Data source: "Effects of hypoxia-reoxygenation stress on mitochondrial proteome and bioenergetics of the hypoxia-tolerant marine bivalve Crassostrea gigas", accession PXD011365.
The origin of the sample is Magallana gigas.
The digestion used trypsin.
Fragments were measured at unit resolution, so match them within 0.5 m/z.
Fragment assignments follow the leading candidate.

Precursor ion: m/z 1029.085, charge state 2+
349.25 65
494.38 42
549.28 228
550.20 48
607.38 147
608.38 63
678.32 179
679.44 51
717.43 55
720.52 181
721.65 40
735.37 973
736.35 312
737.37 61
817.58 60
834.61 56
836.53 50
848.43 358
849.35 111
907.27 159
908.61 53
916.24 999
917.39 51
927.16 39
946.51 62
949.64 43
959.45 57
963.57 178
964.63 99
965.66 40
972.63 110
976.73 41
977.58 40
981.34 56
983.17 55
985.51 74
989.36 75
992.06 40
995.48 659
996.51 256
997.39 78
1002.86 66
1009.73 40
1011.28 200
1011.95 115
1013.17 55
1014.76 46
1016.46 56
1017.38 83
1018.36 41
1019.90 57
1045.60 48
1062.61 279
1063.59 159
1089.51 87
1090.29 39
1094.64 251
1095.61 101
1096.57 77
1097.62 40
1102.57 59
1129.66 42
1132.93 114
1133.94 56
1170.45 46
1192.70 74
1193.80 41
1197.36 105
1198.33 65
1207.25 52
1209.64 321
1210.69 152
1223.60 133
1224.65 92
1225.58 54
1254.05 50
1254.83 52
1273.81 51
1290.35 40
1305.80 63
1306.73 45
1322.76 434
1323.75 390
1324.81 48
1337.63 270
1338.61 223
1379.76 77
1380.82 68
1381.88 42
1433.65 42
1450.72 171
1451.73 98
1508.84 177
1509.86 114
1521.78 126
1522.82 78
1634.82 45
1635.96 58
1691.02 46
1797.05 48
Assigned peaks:
  349.25 y3
  549.28 y5
  678.32 y6
  735.37 y7
  848.43 y8
  995.48 y9
  1094.64 y10
  1223.60 y11
  1337.63 y12
  1450.72 y13
  1521.78 y14
  1634.82 y15
  916.24 y17²⁺
  972.63 y18²⁺
  607.38 b6
  720.52 b7
  834.61 b8
  963.57 b9
  1062.61 b10
  1209.64 b11
  1322.76 b12
  1379.76 b13
  1508.84 b14
  1433.65 y13-NH3
  817.58 b8-NH3
  946.51 b9-NH3
  1045.60 b10-NH3
  1192.70 b11-NH3
  1305.80 b12-NH3
  1691.02 b16-H2O
  550.20 y5 13C
  608.38 b6 13C
  679.44 y6 13C
  721.65 b7 13C
  736.35 y7 13C
  849.35 y8 13C
  964.63 b9 13C
  996.51 y9 13C
  1063.59 b10 13C
  1095.61 y10 13C
  1193.80 b11-NH3 13C
  1210.69 b11 13C
  1224.65 y11 13C
  1306.73 b12-NH3 13C
  1323.75 b12 13C
  1338.61 y12 13C
  1380.82 b13 13C
  1451.73 y13 13C
  1509.86 b14 13C
  1522.82 y14 13C
Interpretation: ILPVLALNEVFIGESLSSR
Assignment confidence: confident, 99%
Runners-up: none close
Matched intensity: 75%
Backbone bonds with an ion: 14 of 18
Protein: NAD(+) kinase (CGI_10011101, K1QXJ1)
Location: 253-271
Taxon: Magallana gigas
Observed mass: 2056.155 Da